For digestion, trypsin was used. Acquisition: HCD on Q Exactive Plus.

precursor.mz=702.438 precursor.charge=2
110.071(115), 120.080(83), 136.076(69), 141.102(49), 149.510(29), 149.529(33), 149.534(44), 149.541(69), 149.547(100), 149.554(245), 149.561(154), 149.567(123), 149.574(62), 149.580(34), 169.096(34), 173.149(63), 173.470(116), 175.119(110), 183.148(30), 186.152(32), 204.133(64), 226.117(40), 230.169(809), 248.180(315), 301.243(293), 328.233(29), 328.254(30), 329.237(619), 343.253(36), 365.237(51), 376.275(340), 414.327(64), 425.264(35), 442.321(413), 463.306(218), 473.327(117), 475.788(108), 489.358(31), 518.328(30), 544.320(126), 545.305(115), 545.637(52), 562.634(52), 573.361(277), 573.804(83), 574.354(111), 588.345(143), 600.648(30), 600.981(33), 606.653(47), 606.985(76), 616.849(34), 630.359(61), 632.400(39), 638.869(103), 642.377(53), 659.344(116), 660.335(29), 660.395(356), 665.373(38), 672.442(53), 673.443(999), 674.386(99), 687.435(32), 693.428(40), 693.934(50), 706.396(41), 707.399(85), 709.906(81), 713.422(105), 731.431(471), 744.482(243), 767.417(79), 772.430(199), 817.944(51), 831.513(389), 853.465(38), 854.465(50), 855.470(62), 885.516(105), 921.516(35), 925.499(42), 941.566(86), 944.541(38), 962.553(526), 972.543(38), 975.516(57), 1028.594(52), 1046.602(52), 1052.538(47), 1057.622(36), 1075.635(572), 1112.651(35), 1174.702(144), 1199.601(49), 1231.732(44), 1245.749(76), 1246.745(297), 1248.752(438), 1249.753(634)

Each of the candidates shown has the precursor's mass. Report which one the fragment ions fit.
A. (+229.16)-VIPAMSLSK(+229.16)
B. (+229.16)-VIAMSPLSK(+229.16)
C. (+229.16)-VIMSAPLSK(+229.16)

The answer is C.

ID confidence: 0.99
Identified fragments:
* 376.275 = y_1
* 463.306 = y_2
* 673.443 = y_4
* 744.482 = y_5
* 831.513 = y_6
* 962.553 = y_7
* 1075.635 = y_8
* 329.237 = b_1
* 442.321 = b_2
* 573.361 = b_3
* 660.395 = b_4
* 731.431 = b_5
* 941.566 = b_7
* 1028.594 = b_8
* 944.541 = y_7-H2O
* 1057.622 = y_8-H2O
* 642.377 = b_4-H2O
* 713.422 = b_5-H2O
* 301.243 = a_1
* 414.327 = a_2
* 632.400 = a_4
* 693.428 = precursor-H2O++
* 141.102 = internal AP-CO
* 169.096 = internal AP
* 230.169 = whole tag
* 693.934 = precursor-H2O++ 13C